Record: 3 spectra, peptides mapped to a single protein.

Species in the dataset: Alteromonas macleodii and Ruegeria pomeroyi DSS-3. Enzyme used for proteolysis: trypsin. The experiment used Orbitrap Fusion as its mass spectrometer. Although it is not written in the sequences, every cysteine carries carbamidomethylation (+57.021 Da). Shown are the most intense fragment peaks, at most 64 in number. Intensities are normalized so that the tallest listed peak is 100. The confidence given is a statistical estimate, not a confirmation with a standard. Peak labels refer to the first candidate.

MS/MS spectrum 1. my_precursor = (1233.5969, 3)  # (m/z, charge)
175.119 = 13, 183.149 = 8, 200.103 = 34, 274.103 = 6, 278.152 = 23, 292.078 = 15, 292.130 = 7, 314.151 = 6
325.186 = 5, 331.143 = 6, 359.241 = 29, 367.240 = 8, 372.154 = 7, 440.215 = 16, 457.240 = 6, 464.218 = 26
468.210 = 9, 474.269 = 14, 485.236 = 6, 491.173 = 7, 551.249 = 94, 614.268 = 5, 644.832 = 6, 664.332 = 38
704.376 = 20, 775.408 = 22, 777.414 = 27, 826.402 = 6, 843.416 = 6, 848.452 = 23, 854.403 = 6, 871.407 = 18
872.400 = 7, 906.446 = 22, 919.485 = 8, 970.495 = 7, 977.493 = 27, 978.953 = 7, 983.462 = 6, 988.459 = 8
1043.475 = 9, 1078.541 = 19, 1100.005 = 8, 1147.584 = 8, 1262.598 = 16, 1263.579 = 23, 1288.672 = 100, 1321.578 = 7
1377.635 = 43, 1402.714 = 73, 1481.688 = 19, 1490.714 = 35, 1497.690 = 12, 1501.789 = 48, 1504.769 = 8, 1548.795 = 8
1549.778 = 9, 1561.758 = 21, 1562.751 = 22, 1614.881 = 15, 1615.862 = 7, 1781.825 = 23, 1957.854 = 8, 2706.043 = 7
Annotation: 175.119 y1 | 200.103 b2 | 292.078 internal MC | 325.186 internal NPL | 331.143 b3 | 359.241 y3 | 457.240 y4-NH3 | 474.269 y4 | 491.173 b4 | 644.832 y12++ | 704.376 y6 | 775.408 y7 | 871.407 b15++ | 906.446 y8 | 970.495 b8 | 977.493 y9 | 978.953 b18++ | 1078.541 y10 | 1288.672 y12 | 1402.714 y13 | 1497.690 b13 | 1501.789 y14 | 1614.881 y15
Ranked matches:
  AQMCIPLRPDISDEDGSAQIVNPLTAMAMVDIAR (prob. 90%)
Probable co-eluting peptide: AGENLETGVFNMGLAEEGVGYALDDNNAALISGEMK/3 at m/z 1233.91, with 278.152 y2 | 372.154 b4 | 464.218 y4 | 485.236 b5 | 551.249 y5 | 664.332 y6 | 777.414 y7 | 848.452 y8 | 919.485 y9 | 1147.584 y11 | 1262.598 y12 | 1377.635 y13 | 1490.714 y14 | 1561.758 y15 | 1781.825 y17

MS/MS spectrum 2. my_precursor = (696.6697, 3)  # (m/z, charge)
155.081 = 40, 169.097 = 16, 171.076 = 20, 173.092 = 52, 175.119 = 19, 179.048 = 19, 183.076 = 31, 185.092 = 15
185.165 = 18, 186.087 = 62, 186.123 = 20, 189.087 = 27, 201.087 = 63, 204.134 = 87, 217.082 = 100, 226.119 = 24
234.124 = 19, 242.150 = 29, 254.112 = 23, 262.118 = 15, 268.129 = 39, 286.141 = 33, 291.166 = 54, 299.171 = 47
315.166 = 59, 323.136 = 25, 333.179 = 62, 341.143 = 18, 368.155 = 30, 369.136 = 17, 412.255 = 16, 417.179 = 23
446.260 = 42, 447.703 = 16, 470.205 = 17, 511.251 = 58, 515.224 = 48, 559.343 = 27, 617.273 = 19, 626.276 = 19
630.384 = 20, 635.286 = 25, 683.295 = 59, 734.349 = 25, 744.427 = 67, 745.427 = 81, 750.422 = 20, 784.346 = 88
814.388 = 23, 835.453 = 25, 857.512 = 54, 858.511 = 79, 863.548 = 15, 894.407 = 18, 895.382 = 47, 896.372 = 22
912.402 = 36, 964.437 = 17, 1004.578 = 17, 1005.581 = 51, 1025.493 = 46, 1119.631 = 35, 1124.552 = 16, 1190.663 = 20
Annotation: 186.123 y2-H2O | 189.087 a2 | 204.134 y2 | 217.082 b2 | 268.129 internal PST-H2O | 286.141 internal PST | 291.166 y3 | 412.255 internal AVLQ | 417.179 internal PSTM | 447.703 y9-H2O++ | 511.251 y5 | 626.276 y6 | 635.286 internal PSTMFA | 683.295 y7 | 784.346 y8 | 895.382 y9-NH3 | 912.402 y9 | 964.437 b9 | 1025.493 y10 | 1124.552 y11
Ranked matches:
  TDIPSTMFAVLQTGDGYSGK (prob. 99%)
Probable co-eluting peptide: EAANFLNALIEGK/2 at m/z 695.37, with 201.087 b2 | 446.260 y4 | 559.343 y5 | 630.384 y6 | 744.427 y7 | 857.512 y8 | 1004.578 y9

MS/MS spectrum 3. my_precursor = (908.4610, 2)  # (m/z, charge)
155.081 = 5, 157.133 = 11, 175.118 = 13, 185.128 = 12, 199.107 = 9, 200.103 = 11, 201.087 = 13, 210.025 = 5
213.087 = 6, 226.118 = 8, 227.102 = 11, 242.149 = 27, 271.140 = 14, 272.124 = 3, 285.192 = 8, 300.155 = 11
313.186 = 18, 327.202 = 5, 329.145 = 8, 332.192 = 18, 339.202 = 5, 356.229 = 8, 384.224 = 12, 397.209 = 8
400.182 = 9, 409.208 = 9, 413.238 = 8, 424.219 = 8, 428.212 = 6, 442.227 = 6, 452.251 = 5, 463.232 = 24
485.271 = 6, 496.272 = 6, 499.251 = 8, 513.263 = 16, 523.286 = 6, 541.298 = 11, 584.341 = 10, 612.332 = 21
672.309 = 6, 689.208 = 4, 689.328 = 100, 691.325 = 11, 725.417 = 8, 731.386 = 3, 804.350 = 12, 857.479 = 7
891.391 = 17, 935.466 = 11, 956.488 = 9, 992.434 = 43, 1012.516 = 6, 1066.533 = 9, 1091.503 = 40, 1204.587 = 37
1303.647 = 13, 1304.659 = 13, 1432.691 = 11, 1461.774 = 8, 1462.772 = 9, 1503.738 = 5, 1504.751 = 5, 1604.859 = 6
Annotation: 157.133 a2 | 185.128 b2 | 199.107 internal PE-CO | 200.103 internal GAA | 201.087 internal AE | 213.087 internal DP | 227.102 internal PE | 242.149 b3 | 272.124 internal AAE | 285.192 a4 | 300.155 internal AEV | 313.186 b4 | 329.145 internal GAAE | 332.192 y3 | 356.229 a5 | 384.224 b5 | 413.238 internal AEVL | 463.232 y4 | 485.271 a6 | 513.263 b6 | 584.341 a7 | 612.332 b7 | 689.328 y6 | 725.417 b8 | 804.350 y7 | 891.391 y8 | 992.434 y9 | 1091.503 y10 | 1204.587 y11 | 1303.647 y12 | 1304.659 y12 isotope | 1432.691 y13 | 1503.738 y14 | 1504.751 y14 isotope
Ranked matches:
  ALGAAEVLVTSDPEMGQK (prob. 99%)

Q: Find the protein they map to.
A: Oxidoreductase, zinc-binding dehydrogenase family (SPO1852, Q5LSB6, Ruegeria pomeroyi).

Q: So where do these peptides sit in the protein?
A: TDIPSTMFAVLQTGDGYSGK (2-21), AQMCIPLRPDISDEDGSAQIVNPLTAMAMVDIAR (121-154), ALGAAEVLVTSDPEMGQK (199-216).

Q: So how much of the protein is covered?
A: 72 of 342 residues covered (21%).